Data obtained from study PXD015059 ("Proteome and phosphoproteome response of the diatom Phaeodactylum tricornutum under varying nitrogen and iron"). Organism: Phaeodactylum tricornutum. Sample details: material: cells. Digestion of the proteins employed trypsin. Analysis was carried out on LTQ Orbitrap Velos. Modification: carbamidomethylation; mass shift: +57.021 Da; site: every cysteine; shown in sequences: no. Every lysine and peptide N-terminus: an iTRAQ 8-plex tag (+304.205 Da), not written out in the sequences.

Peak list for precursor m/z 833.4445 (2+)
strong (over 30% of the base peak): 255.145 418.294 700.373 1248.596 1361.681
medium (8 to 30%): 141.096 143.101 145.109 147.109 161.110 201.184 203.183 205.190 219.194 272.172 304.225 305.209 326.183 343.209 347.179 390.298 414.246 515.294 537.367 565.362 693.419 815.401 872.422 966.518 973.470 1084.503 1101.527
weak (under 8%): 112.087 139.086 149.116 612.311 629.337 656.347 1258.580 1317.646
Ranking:
  LFQTGN(+0.98)ANTAAPR, 0.99
Modifications: deamidation on N6 | Calculated monoisotopic mass: 1664.8789 Da | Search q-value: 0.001 | Protein match: Uncharacterized protein (PHATR_46710, B5Y3J4) | Location: 552-564 | Organism: Phaeodactylum tricornutum | Neutral mass: 1664.874 Da
Explained peaks:
ion	m/z
immonium R-NH3	112.087
y_2-NH3	255.145
y_2	272.172
y_3-NH3	326.183
y_3	343.209
a_1	390.298
y_4	414.246
b_1	418.294
y_5	515.294
a_2	537.367
b_2	565.362
y_6-NH3	612.311
y_6	629.337
b_3	693.419
y_7	700.373
y_8	815.401
y_9	872.422
b_6	966.518
y_10	973.470
y_11-NH3	1084.503
y_11	1101.527
y_12	1248.596